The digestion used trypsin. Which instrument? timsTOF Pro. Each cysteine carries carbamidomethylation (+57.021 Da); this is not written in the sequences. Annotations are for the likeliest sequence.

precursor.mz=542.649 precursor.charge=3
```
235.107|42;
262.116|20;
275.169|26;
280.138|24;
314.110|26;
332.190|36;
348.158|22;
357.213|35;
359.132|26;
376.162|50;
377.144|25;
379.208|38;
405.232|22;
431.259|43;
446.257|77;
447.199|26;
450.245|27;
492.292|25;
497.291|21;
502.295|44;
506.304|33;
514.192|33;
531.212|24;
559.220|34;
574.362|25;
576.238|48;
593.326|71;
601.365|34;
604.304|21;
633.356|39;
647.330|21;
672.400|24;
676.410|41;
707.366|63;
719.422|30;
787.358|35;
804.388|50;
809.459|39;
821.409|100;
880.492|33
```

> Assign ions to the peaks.
275.169  y3 +AGK
332.190  y4 +G
431.259  y5 +V
502.295  y6 +A
601.365  y7 +V
672.400  y8 +A
809.459  y9 +H
405.232  y9 2+
880.492  y10 +A
497.291  y11 2+ +L
633.356  b5
280.138  AHA internal
379.208  AHAV internal

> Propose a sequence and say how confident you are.
DKYILLAHAVAVGAGK (prob. 0.99)

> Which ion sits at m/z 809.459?
The ion at m/z 809.459 is y9, corresponding to the last 9 residues (HAVAVGAGK), charge 1+.

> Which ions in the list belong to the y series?
y3, y4, y5, y6, y7, y8, y9, y10 and y11.

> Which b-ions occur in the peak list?
b5.

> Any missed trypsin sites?
1, after K2.